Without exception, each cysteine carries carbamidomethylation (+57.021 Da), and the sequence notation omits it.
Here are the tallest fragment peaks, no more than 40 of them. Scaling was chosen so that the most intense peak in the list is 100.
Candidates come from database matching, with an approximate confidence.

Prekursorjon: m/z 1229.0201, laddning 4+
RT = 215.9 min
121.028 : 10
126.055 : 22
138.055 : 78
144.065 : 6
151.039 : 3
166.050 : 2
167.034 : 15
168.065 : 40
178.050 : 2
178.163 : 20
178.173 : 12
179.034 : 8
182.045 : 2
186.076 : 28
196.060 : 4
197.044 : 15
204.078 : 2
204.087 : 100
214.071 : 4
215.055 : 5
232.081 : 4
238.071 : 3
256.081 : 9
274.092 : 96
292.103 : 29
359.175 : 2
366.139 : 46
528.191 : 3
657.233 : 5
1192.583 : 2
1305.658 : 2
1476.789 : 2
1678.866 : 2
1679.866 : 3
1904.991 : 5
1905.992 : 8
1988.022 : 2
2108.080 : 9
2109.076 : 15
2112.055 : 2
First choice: none found

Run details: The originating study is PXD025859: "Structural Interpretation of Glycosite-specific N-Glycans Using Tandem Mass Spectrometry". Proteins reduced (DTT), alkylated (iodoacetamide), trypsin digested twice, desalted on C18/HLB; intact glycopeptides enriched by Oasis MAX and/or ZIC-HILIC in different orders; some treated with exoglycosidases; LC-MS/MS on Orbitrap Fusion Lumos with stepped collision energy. The protein sample was treated with trypsin for digestion. Instrument = Orbitrap Fusion Lumos; fragmentation = HCD.